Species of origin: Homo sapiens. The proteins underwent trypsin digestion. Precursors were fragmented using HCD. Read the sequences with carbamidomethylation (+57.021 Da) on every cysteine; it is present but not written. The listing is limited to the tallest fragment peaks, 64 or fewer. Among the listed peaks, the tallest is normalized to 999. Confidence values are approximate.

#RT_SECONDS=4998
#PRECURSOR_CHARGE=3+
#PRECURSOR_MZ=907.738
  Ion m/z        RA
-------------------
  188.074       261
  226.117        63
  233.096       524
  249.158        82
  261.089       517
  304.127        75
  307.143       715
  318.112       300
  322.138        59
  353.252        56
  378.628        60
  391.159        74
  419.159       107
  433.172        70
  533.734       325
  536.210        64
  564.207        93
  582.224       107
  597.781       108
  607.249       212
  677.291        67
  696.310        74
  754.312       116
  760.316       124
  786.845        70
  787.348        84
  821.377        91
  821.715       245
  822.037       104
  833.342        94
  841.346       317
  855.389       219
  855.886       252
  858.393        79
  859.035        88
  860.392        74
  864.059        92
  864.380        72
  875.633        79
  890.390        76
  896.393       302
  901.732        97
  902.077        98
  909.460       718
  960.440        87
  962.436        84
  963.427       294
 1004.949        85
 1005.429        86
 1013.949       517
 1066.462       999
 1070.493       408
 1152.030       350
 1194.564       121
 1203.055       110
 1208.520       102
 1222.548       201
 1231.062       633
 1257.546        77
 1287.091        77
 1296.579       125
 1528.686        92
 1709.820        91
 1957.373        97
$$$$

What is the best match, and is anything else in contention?
1. MEGTYITSEHSYQKPQSFGQDCK 99%

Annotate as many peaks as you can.
226.117 is int(PQ), 233.096 is a2, 261.089 is b2, 304.127 is y5^2+, 307.143 is y2, 318.112 is b3, 322.138 is int(GTY), 419.159 is b4, 533.734 is y9^2+, 564.207 is b5-18, 582.224 is b5, 597.781 is y10^2+, 607.249 is y5, 677.291 is b6-18, 754.312 is y6, 841.346 is y7, 855.389 is y14^2+, 855.886 is y14^2+ isotope, 864.059 is y22^3+, 901.732 is precursor-18^3+, 963.427 is y16^2+, 1004.949 is y17-18^2+, 1005.429 is y17-17^2+, 1013.949 is y17^2+, 1066.462 is y9, 1070.493 is y18^2+, 1152.030 is y19^2+, 1194.564 is y10, 1222.548 is y21-17^2+, 1231.062 is y21^2+